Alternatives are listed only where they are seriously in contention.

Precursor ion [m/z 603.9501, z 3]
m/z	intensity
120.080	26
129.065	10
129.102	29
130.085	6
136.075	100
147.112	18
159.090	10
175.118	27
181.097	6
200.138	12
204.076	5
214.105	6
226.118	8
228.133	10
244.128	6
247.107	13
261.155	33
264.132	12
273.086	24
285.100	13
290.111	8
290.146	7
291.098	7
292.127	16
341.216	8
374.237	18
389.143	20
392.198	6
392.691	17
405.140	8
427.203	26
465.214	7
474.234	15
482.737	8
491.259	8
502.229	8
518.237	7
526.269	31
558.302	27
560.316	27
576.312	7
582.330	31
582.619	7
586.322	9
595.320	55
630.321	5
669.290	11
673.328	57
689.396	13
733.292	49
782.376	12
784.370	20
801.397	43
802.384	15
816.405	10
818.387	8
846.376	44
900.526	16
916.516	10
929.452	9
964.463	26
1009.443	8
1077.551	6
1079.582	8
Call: HM[Oxidation]FTAELYQFVHDR 0.99
Mods: oxidation on M2
Molecular formula: C82H116N22O23S
Calculated mass: 1808.8304 Da
Mass error: -1.1 ppm
Matched intensity: 46%
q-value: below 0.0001
Protein match: Ubiquitin carboxyl-terminal hydrolase 7 (math-33, Q7JKC3)
Order not fixed by the main ion series: H1-M2, F3-E6, Q9-F10
Labelled peaks: imm. F 120.080, imm. Y 136.075, y1 175.118, y3^2+ 214.105, int. YQ-CO 264.132, b2 285.100, y2 290.146, int. YQ 292.127, y6-H2O^2+ 392.198, y6-NH3^2+ 392.691, y3 427.203, y7^2+ 482.737, y4 526.269, parent-CH4SO^3+ 582.619, y10-H2O^2+ 630.321, b6 733.292, b7-CH4SO 782.376, y6-NH3 784.370, y6 801.397, a7 818.387, b7 846.376, y7 964.463, b8 1009.443, y8 1077.551

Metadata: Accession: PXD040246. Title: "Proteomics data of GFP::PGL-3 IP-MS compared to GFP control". Sample source (organism): Caenorhabditis elegans. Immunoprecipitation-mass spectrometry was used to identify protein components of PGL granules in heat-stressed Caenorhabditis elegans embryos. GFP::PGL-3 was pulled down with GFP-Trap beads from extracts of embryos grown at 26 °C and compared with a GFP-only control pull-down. Sample conditions: material: embryos; treatment: heat stress (26 °C); extract: GFP-Trap immunoprecipitation. For digestion, trypsin was used. Recorded with HCD fragmentation (instrument: Orbitrap Exploris 480).